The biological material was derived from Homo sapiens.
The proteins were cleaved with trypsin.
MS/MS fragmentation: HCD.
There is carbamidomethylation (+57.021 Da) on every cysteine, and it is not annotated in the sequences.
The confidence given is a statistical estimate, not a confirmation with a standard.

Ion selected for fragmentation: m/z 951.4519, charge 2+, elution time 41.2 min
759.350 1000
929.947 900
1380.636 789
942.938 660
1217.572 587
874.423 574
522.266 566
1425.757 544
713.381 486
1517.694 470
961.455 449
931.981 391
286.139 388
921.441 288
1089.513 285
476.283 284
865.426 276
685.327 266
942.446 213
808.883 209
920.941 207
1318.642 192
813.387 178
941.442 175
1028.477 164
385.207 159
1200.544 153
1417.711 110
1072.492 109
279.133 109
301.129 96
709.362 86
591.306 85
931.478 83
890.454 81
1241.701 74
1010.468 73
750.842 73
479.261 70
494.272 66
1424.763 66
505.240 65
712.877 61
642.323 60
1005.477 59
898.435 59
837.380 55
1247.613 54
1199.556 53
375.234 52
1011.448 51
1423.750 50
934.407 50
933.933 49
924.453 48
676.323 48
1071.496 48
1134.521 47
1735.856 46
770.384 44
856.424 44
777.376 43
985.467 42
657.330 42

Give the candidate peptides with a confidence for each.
{"(+43.01)-ELVHYQQSPGEDTSLR": "near certain, 99%"}

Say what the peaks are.
- y3, 375.234
- y4, 476.283
- y5, 591.306
- y7, 777.376
- y8, 874.423
- y9, 961.455
- y10, 1089.513
- y11, 1217.572
- y12, 1380.636
- y13, 1517.694
- y13 2+, 759.350
- y14 2+, 808.883
- y15 2+, 865.426
- b2, 286.139
- b3, 385.207
- b4, 522.266
- b5, 685.327
- b6, 813.387
- b7, 941.442
- b8, 1028.477
- y10-H2O, 1071.496
- y10-NH3, 1072.492
- y11-H2O, 1199.556
- y11-NH3, 1200.544
- y13-NH3 2+, 750.842
- b8-H2O, 1010.468
- b8-NH3, 1011.448
- a4, 494.272
- a5, 657.330
- precursor-H2O 2+, 942.446
- precursor-NH3 2+, 942.938
- internal HY, 301.129

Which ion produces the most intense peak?
Identity of m/z 759.350: y13 2+ - the last 13 residues (HYQQSPGEDTSLR), charge 2+.

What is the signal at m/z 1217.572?
m/z 1217.572 is assigned as y11, that is, the last 11 residues (QQSPGEDTSLR), charge 1+.